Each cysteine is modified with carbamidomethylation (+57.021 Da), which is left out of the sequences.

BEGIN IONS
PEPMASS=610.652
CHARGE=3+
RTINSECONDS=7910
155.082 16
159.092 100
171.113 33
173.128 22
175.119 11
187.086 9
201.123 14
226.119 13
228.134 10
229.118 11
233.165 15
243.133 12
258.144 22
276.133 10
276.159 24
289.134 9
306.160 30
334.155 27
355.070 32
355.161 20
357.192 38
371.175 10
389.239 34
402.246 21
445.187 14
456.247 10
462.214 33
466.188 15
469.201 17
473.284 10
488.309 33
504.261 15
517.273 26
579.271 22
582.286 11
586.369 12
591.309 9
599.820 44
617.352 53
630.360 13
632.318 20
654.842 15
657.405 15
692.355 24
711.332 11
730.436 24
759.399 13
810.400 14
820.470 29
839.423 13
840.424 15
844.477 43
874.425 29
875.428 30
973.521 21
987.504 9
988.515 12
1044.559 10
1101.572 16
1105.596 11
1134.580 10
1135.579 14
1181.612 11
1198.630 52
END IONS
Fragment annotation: 276.159: y2, 389.239: y3, 488.309: y4, 617.352: y5, 730.436: y6, 844.477: y7, 973.521: y8, 1044.559: y9, 1101.572: y10, 1198.630: y11, 599.820: y11²⁺, 171.113: b2, 357.192: b3, 504.261: b4, 632.318: b5, 258.144: y2-H2O, 1181.612: y11-NH3, 591.309: y11-NH3²⁺, 654.842: y12-H2O²⁺, 839.423: b8-H2O, 155.082: int. PG, 201.123: int. EV-CO, 226.119: int. QP, 228.134: int. NL, 229.118: int. EV, 243.133: int. LE, 276.133: int. FQ, 306.160: int. WF-CO, 334.155: int. WF, 355.161: int. PGAE, 456.247: int. NLEV, 462.214: int. WFQ, 469.201: int. PGAEN, 582.286: int. PGAENL, 159.092: immonium W
Suggested sequence: AVWFQPGAENLEVIEK, 0.99
PTMs: none; Intensity explained: 64%; Protein: CoA-binding domain-containing protein (aq_1869, O67717); Position in protein: 102-117; Protein's organism: Aquifex aeolicus; Measured neutral mass: 1828.934 Da; Order not shown by the fragments: A1-V2, E15-K16
Apparently also in the isolation window: HAPCIIFIDEIDAVGR, 3+, precursor 609.31. Ions: 175.119: y1, 402.246: y4, 466.188: b4, 517.273: y5, 579.271: b5, 630.360: y6, 692.355: b6, 759.399: y7, 874.425: y8, 1134.580: y10

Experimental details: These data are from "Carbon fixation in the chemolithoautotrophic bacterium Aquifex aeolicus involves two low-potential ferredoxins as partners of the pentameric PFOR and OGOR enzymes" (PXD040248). The sample was sourced from Aquifex aeolicus. Protein digestion was performed with trypsin. Spectra from Q Exactive, fragmentation method HCD.